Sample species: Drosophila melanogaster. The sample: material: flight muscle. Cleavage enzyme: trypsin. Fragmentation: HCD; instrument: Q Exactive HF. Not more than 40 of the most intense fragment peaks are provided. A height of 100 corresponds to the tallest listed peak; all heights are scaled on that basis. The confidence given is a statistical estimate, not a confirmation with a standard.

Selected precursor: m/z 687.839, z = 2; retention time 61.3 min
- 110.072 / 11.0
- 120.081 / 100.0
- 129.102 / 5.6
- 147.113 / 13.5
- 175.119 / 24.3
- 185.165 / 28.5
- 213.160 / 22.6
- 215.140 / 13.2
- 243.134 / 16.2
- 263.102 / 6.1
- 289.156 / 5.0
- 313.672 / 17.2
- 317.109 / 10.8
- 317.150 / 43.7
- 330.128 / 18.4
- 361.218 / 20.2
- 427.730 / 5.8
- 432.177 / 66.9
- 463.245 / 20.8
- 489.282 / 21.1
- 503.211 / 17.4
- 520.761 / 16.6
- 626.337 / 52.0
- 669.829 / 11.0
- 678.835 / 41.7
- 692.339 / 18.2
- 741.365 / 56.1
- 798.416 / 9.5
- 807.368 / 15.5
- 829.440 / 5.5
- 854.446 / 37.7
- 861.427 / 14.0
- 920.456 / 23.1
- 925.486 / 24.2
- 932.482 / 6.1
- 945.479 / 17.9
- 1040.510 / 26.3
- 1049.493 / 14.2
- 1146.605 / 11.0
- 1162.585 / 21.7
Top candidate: SDNLFNQYFVK, high, 90%
Intensity explained: 22% | Bond coverage: 4 of 10 | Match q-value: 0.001 | Neutral mass: 1373.663 Da | Order taken from the database: S1-N3, N6-V10
Identified fragments: 147.113: y1 +K | 798.416: y6 | 945.479: y7 +F | 317.109: b3 +SDN | 129.102: y1-H2O | 678.835: p-H2O²⁺ | 120.081: Imm-F